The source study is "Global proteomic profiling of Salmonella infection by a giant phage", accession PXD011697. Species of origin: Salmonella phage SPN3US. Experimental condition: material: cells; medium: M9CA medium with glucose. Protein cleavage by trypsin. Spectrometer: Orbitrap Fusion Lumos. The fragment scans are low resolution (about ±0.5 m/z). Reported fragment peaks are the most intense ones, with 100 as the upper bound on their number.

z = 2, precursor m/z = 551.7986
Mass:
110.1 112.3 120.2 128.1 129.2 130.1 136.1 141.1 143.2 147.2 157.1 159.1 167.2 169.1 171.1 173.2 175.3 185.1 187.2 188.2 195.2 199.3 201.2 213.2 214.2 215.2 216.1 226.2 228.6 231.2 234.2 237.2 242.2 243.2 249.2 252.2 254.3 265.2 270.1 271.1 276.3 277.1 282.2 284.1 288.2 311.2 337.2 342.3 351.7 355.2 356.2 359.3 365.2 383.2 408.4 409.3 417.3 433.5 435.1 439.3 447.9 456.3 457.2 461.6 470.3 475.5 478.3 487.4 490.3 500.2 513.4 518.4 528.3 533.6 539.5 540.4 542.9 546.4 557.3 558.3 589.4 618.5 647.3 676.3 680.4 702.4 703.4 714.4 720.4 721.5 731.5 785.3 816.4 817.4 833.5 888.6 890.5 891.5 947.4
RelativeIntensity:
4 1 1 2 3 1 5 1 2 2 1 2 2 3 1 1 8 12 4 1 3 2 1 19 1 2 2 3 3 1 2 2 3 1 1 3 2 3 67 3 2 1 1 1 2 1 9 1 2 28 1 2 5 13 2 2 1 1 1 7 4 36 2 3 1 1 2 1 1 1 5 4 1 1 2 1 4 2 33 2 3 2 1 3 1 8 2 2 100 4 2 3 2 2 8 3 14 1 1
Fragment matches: y6 = 720.4, b3 = 270.1, y4 = 456.3, y5 = 557.3, a4 = 355.2, b2 = 213.2, y8 = 890.5, b4 = 383.2, a2 = 185.1, y7 = 833.5, y1 = 175.3, y6-H2O = 702.4, y4-NH3 = 439.3, b4-H2O = 365.2, imm(Y) = 136.1, y6+i = 721.5, precursor-H2O^2 = 542.9, b3-H2O = 252.2, a3 = 242.2, b2-H2O = 195.2, y5+i = 558.3, y4+i = 457.2, y6-H2O+i = 703.4, y8+i = 891.5
Call: [+26.0157]-EGGIYTPALR
Probability: 85%
Could also be: something unlisted (15%)
PTMs: an acetaldehyde adduct on the N-terminus
Precursor mass error: +0.7 ppm
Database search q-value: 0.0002
Residues the ladder does not order: E1-G2, P7-L9